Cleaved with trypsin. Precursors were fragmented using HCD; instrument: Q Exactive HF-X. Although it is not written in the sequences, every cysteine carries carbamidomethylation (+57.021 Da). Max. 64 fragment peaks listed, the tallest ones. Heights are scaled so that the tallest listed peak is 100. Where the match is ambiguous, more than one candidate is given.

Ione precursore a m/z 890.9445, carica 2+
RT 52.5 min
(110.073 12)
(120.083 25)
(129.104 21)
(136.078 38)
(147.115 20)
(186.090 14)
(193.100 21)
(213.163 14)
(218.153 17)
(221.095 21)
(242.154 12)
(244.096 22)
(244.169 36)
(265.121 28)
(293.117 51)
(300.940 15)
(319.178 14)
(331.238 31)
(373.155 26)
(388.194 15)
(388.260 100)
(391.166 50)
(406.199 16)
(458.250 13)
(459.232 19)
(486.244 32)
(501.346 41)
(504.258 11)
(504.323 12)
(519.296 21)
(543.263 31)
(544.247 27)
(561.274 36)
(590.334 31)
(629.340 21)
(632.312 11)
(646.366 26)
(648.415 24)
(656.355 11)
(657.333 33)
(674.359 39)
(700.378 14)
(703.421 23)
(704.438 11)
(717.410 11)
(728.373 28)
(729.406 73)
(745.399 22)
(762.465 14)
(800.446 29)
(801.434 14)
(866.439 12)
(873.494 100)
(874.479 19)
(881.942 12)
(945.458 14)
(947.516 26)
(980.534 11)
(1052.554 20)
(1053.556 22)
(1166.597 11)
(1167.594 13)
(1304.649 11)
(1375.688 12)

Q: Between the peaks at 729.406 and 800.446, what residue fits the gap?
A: Observed difference: 71.040. Matching residue: alanine (A). Residue mass: 71.037.

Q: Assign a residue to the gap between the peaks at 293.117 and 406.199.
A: Gap of 113.082 observed, consistent with residue mass 113.084 for leucine or isoleucine (L/I).

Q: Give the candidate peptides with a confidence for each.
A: EYIADNQFAPGSMLPK (99%)

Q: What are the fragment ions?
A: 120.083 = F immonium | 129.104 = y1-H2O | 136.078 = Y immonium | 147.115 = y1 | 244.169 = y2 | 265.121 = a2 | 293.117 = b2 | 388.194 = b3-H2O | 406.199 = b3 | 459.232 = b4-H2O | 486.244 = int PGSML | 729.406 = y7 | 800.446 = y8 | 881.942 = p-H2O++ | 947.516 = y9 | 1304.649 = y12 | 1375.688 = y13
Likely co-fragmented peptide: GYIQTLQHAM[+15.9949]NDLNYGEIATVSGR, 3+, precursor 889.78. Ions: 221.095 = b2 | 319.178 = y3 | 519.296 = y5 | 590.334 = y6 | 703.421 = y7 | 1052.554 = y10 | 1166.597 = y11